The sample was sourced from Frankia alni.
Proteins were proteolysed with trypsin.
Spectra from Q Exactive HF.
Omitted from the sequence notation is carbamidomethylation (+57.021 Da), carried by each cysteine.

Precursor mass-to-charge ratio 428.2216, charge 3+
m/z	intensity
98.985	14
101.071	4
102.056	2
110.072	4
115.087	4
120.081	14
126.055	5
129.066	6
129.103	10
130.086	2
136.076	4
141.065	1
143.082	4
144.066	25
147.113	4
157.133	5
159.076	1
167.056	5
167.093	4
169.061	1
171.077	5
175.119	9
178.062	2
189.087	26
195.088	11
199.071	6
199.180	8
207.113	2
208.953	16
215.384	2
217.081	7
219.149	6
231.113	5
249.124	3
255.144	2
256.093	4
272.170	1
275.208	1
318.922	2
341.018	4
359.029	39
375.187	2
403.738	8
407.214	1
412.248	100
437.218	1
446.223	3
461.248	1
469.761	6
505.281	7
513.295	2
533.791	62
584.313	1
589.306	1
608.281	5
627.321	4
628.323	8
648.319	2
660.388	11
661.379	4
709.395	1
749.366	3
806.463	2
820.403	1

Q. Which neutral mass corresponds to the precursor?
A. Computed: 1281.643 Da. Method: (m/z − 1.00728) × 3.

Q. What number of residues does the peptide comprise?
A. The peptide is 12 residues long.

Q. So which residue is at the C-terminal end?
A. That is arginine (R).

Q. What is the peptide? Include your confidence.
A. DTGADPARLNPR
Assignment confidence: 0.99

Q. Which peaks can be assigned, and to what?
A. 101.07 [internal-GA-CO], 129.07 [internal-GA], 141.07 [internal-TG-H2O], 159.08 [internal-TG], 175.12 [y1], 189.09 [a2], 199.07 [b2-H2O], 217.08 [b2], 255.14 [y2-NH3], 256.09 [b3-H2O], 272.17 [y2], 403.74 [y7-NH3^2], 412.25 [y7^2], 461.25 [y8-NH3^2], 469.76 [y8^2], 505.28 [y9^2], 533.79 [y10^2], 584.31 [y11^2], 806.46 [y7-NH3]

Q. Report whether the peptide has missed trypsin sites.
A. After R8; 1 in total.

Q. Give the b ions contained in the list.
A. b2.

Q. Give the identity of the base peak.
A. m/z: 412.248 | Ion: y7^2 | Description: the last 7 residues (PARLNPR), charge 2+

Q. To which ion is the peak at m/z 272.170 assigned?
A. The peak at m/z 272.170 comes from y2, that is, the last 2 residues (PR), charge 1+.